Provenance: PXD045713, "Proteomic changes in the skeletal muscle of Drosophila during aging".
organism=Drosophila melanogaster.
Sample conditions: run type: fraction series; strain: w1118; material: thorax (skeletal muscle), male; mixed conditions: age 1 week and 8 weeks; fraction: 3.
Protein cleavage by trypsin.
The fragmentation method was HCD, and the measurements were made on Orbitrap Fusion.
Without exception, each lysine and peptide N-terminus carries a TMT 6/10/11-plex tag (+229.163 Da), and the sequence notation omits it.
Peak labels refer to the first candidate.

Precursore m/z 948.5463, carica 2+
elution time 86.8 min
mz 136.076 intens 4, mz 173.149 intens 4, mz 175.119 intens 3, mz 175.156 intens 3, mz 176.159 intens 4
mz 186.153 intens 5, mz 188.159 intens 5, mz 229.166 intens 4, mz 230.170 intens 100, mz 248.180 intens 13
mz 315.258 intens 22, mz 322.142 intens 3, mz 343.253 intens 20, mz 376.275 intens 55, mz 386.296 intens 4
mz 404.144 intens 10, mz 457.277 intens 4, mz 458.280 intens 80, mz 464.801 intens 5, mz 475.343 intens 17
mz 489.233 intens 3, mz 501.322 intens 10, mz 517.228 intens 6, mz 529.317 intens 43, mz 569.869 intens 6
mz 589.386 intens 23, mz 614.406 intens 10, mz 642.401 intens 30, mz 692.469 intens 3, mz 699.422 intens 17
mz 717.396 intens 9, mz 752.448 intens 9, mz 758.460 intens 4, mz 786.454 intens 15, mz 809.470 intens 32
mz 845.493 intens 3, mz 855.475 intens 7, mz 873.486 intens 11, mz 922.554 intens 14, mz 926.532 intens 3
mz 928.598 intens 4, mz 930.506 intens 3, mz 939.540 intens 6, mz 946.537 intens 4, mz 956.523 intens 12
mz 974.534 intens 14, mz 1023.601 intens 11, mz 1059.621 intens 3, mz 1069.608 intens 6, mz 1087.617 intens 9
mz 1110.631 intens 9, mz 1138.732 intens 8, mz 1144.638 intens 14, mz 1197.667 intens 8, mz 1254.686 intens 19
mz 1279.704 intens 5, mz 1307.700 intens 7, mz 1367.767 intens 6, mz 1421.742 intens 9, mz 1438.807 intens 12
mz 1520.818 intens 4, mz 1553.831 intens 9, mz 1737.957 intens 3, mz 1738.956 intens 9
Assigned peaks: 230.17 -> tag ion; 458.28 -> b2; 376.28 -> y1; 529.32 -> b3; 809.47 -> y5; 642.40 -> b4; 589.39 -> y3; 315.26 -> a1; 343.25 -> b1; 1254.69 -> y10; 699.42 -> b5; 475.34 -> y2; 786.45 -> b6; 1144.64 -> b10; 974.53 -> b8; 922.55 -> y6; 956.52 -> b8-H2O; 1438.81 -> y12; 873.49 -> b7; 1023.60 -> y7; 614.41 -> a4; 501.32 -> a3; 752.45 -> y4; 1087.62 -> b9; 1553.83 -> y13; 1421.74 -> b12; 1110.63 -> y8; 1197.67 -> y9; 855.48 -> b7-H2O; 1307.70 -> b11; 939.54 -> prec-H2O(2+); 1367.77 -> y11; 1069.61 -> b9-H2O; 1279.70 -> a11; 758.46 -> a6; 1520.82 -> b13; 946.54 -> a8; 136.08 -> Imm-Y; 845.49 -> a7; 1059.62 -> a9
Leading candidate: IDALGSSTLGYNVK - very high
Modifications: only the fixed ones; Elemental formula: C79[13C]8H144N18[15N]2O26; Calculated mass: 1895.0770 Da; Precursor mass error: +0.6 ppm; Share of listed intensity explained: 85%; Backbone bonds with an ion: 13 of 13; Organism: Drosophila melanogaster